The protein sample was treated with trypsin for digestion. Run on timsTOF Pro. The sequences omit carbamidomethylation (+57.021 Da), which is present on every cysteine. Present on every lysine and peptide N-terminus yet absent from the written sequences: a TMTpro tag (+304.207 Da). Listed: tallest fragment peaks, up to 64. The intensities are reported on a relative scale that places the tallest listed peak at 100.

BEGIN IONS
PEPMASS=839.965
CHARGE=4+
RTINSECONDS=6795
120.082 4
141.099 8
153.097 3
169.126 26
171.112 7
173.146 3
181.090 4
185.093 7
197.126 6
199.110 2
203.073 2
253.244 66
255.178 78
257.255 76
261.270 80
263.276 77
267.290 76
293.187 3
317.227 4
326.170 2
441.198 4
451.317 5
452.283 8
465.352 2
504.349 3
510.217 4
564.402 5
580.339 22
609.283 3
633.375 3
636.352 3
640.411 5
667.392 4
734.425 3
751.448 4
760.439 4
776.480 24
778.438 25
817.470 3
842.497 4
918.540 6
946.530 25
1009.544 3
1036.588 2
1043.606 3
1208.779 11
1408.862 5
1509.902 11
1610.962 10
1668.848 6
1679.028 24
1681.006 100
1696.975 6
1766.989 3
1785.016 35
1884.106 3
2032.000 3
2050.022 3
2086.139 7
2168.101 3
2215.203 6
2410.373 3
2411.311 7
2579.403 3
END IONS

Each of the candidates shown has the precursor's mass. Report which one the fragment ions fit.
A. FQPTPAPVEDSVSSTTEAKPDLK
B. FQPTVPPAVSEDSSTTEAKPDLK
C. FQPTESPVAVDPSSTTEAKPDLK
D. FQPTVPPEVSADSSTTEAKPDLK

A: FQPTPAPVEDSVSSTTEAKPDLK. Number of matched b and y ions: 18 for A, 14 for B, 14 for C and 13 for D.

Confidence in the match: 99%
Fragment assignments:
mz,ion
451.317,y1
564.402,y2
776.480,y4
1208.779,y5
640.411,y6++
1408.862,y7
1509.902,y8
1610.962,y9
1785.016,y11
1884.106,y12
2086.139,y14
2215.203,y15
2411.311,y17
2579.403,y19
452.283,b1
580.339,b2
778.438,b4
946.530,b6
1766.989,y11-H2O
760.439,b4-H2O
326.170,internal PVE
441.198,internal PVED
609.283,internal PAPVED
120.082,imm F